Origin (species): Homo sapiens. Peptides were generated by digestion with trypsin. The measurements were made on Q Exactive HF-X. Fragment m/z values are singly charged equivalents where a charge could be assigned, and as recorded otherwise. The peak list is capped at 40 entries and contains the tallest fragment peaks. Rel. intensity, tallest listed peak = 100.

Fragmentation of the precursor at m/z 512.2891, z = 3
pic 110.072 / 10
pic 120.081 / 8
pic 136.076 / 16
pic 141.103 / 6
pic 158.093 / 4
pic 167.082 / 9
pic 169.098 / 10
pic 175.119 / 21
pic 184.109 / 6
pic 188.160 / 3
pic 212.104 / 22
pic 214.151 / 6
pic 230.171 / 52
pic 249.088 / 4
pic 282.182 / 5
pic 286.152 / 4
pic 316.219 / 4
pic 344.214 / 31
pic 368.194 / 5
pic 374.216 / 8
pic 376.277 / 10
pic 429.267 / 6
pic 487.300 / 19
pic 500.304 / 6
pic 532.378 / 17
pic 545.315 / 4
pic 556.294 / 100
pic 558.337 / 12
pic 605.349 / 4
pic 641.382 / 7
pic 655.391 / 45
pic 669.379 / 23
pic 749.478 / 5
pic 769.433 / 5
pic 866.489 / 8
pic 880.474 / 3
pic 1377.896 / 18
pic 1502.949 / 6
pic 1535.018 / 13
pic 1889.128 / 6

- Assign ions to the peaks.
    175.119 y1
  374.216 y3
  487.300 y4
  558.337 y5
  655.391 y6
  769.433 y7
  866.489 y8
  344.214 b1
  556.294 b3
  669.379 b4
  880.474 b6
  158.093 y1-NH3
  286.152 y2-NH3
  316.219 a1
  641.382 a4
  141.103 int. PA-CO
  169.098 int. PA
  184.109 int. PN-CO
  212.104 int. PN
  282.182 int. PAL
  230.171 whole tag

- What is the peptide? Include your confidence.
  [+229.1629]-NPDIPNPALAQR
Estimated confidence: 0.99
Lower-ranked matches: none

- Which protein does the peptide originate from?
  SWI/SNF-related matrix-associated actin-dependent regulator of chromatin subfamily A member 1 (SMARCA1, P28370), residues 806 to 817.

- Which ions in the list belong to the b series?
  b1, b3, b4 and b6.